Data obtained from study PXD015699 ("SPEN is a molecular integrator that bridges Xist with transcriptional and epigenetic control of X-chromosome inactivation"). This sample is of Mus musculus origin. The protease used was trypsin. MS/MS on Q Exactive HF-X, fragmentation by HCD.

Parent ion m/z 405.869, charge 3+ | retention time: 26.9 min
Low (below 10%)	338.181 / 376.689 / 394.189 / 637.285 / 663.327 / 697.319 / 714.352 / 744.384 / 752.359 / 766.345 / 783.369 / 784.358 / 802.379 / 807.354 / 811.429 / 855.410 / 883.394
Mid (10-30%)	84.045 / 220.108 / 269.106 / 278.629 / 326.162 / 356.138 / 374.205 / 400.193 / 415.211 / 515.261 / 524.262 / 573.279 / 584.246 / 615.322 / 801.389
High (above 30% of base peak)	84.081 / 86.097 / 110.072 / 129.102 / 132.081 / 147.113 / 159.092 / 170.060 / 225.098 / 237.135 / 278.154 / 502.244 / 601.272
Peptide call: WREELSHMK (confident, 99%)
Theoretical neutral mass: 1214.5866 Da
Matched intensity: 74%
Backbone bonds with an ion: 6 of 8
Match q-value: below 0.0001
Neutral mass: 1214.585 Da
Interpreted peaks:
84.05 imm E-H2O
84.08 imm K-NH3
86.10 imm L/I
110.07 imm H
129.10 y1-H2O
147.11 y1
159.09 imm W
225.10 internal SH
269.11 internal HM
278.15 y2
326.16 b2-NH3
338.18 internal LSH
356.14 internal SHM
400.19 precursor-NH3^3
415.21 y3
502.24 y4
515.26 y8^2
573.28 a4
584.25 b4-NH3
601.27 b4
714.35 b5
784.36 b6-NH3
801.39 b6
855.41 y7-H2O